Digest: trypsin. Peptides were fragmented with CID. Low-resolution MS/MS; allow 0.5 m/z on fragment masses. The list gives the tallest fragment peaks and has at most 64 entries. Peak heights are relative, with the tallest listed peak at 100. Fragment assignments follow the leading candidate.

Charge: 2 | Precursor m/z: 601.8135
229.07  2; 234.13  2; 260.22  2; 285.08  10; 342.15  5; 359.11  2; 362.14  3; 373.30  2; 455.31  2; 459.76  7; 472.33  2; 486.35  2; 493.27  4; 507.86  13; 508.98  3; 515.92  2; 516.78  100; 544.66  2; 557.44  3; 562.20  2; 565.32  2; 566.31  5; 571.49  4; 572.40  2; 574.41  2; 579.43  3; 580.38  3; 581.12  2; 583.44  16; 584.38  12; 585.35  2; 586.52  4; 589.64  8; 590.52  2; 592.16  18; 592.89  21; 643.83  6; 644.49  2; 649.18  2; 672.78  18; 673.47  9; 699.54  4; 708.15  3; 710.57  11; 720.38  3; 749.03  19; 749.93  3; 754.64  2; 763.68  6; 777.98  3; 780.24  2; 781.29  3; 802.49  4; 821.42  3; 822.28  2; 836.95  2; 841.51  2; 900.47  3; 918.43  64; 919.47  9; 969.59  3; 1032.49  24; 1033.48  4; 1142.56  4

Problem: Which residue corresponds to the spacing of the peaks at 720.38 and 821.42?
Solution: Gap of 101.04 observed, consistent with residue mass 101.05 for threonine (T).

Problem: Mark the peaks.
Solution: y2 at 234.13, y4 at 362.14, y5 at 493.27, y7 at 720.38, y8 at 821.42, y9 at 918.43, y9^2 at 459.76, y10 at 1032.49, y10^2 at 516.78, y11^2 at 566.31, b3 at 285.08, b7 at 710.57, b8 at 841.51, b10 at 969.59, y9-H2O at 900.47, y10-H2O^2 at 507.86, b6-NH3 at 580.38, a5 at 455.31, parent-H2O^2 at 592.89, y8+i at 822.28, y9+i at 919.47, y10+i at 1033.48

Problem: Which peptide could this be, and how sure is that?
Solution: AVNPTNIMGASK (99%)

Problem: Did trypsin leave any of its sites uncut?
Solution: None were missed.